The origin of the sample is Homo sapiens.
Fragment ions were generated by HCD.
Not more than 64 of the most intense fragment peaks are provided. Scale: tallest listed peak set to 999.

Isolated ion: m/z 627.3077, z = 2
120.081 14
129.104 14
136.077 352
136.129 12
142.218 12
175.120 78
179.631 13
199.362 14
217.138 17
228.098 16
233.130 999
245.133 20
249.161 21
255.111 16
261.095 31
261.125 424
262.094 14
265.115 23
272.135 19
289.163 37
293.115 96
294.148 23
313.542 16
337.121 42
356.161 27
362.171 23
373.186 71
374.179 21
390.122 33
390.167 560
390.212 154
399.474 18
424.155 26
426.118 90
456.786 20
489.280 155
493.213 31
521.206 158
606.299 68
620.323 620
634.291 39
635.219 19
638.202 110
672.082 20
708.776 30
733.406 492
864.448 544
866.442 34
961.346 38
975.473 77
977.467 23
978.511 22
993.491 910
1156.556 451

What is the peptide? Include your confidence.
PYEMLMVTNR (prob. 0.99)

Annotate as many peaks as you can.
y1: 175.120
y2: 289.163
y3: 390.212
y4: 489.280
y5: 620.323
y6: 733.406
y7: 864.448
y8: 993.491
y9: 1156.556
b2: 261.125
b3: 390.167
b4: 521.206
b5: 634.291
y2-NH3: 272.135
y3-NH3: 373.186
y8-H2O: 975.473
a2: 233.130
a3: 362.171
a4: 493.213
a5: 606.299
int. ML-CO: 217.138
int. ML: 245.133
int. YE: 293.115
int. EML: 374.179
int. YEM: 424.155
imm Y: 136.077

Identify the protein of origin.
Actin-binding LIM protein 1 (ABLIM1, O14639), residues 717 to 726.

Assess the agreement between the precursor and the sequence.
The calculated m/z is 627.3045, so the error is +5.1 ppm.